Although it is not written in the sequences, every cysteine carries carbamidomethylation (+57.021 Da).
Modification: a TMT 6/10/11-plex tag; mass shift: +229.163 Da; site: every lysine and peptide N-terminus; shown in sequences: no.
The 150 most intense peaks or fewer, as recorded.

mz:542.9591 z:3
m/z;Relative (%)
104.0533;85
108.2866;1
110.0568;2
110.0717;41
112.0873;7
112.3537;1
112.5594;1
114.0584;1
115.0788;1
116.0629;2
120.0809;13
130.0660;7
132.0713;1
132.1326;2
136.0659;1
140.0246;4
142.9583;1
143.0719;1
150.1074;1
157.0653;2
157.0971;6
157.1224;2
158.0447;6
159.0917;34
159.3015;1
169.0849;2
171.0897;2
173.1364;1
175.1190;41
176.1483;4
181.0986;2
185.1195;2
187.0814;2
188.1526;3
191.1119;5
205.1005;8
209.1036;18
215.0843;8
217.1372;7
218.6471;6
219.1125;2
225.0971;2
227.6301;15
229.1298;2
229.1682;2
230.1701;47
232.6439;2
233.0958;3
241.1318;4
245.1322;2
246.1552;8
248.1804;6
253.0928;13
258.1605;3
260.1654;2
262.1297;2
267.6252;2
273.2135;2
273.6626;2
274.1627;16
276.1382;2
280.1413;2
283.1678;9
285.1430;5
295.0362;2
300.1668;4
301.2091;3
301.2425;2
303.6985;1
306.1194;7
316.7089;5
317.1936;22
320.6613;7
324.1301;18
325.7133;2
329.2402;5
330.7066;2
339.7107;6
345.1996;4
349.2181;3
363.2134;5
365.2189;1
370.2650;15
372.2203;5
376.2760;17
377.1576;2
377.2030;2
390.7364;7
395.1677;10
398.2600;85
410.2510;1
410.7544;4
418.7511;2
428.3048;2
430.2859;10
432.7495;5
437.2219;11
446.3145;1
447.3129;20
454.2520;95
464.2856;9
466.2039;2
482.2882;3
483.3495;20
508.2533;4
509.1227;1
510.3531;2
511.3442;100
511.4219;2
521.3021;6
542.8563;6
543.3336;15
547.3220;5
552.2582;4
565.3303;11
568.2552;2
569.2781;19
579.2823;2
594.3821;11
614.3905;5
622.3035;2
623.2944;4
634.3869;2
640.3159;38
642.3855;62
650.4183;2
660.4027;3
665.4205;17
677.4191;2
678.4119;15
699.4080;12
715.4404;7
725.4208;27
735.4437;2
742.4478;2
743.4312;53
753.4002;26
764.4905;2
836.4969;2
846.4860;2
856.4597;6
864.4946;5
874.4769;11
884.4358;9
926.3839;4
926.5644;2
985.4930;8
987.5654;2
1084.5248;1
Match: PAIMTMLADHAAR
Confidence: firm, 99%
Next best: none found
Mods: only the fixed ones
Formula: C67[13C]4H120N19[15N]O19S2
Monoisotopic mass: 1625.8585 Da
Mass error: -1.8 ppm
Cleavages seen: 11 of 12
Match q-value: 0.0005
Taxon: Homo sapiens
Observed mass: 1625.855 Da
Peak identities: 175.1190 [y1]; 246.1552 [y2]; 317.1936 [y3]; 454.2520 [y4]; 227.6301 [y4^2]; 569.2781 [y5]; 285.1430 [y5^2]; 640.3159 [y6]; 320.6613 [y6^2]; 753.4002 [y7]; 377.2030 [y7^2]; 884.4358 [y8]; 985.4930 [y9]; 398.2600 [b2]; 511.3442 [b3]; 642.3855 [b4]; 743.4312 [b5]; 874.4769 [b6]; 987.5654 [b7]; 229.1298 [y2-NH3]; 300.1668 [y3-NH3]; 437.2219 [y4-NH3]; 552.2582 [y5-NH3]; 276.1382 [y5-H2O^2]; 622.3035 [y6-H2O]; 623.2944 [y6-NH3]; 725.4208 [b5-H2O]; 856.4597 [b6-H2O]; 370.2650 [a2]; 483.3495 [a3]; 614.3905 [a4]; 715.4404 [a5]; 205.1005 [internal MT-CO]; 209.1036 [internal HA]; 215.0843 [internal MT-H2O]; 217.1372 [internal IM-CO]; 225.0971 [internal DH-CO]; 233.0958 [internal MT]; 245.1322 [internal IM]; 253.0928 [internal DH]; 280.1413 [internal HAA]; 324.1301 [internal ADH]; 395.1677 [internal ADHA]; 104.0533 [imm M]; 110.0717 [imm H]; 112.0873 [imm R-NH3]; 230.1701 [whole tag]

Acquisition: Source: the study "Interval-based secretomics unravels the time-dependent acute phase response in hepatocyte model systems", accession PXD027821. Taxon: Homo sapiens. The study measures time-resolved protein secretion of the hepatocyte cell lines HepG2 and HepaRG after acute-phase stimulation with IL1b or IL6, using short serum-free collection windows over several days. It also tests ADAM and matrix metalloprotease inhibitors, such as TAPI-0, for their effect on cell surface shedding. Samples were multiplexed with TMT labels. Recorded for this sample: material: secretome (cell culture supernatant). Protein digestion was performed with trypsin. The instrument used was Q Exactive.